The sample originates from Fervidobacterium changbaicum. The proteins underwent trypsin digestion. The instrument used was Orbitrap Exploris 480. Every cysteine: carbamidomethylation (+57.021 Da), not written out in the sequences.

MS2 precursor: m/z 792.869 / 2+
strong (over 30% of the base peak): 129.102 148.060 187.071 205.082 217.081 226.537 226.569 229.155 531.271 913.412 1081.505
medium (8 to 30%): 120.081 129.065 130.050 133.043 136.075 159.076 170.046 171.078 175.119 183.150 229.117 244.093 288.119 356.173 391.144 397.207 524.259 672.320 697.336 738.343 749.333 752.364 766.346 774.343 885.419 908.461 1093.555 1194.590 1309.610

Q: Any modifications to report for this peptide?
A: Negative.

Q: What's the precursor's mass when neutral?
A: 1583.723 Da [(m/z − 1.00728) × 2].

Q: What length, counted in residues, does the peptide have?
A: Number of residues: 16.

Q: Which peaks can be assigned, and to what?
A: 148.06: y1 +E, 205.08: y2 +G, 391.14: y4 +DA, 672.32: y7 +PAI, 217.08: b2 +TD, 288.12: b3 +A, 766.35: b8, 913.41: b9 +F, 1081.51: b11 +PA, 1194.59: b12 +I, 1309.61: b13 +D, 130.05: y1-H2O, 187.07: y2-H2O, 885.42: a9, 129.07: internal-AG, 229.12: internal-ID, 244.09: internal-DAG, 356.17: internal-AHF, 397.21: internal-PAID, 120.08: imm(F)

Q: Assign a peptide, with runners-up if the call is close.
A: TDANGVAHFPAIDAGE (0.99)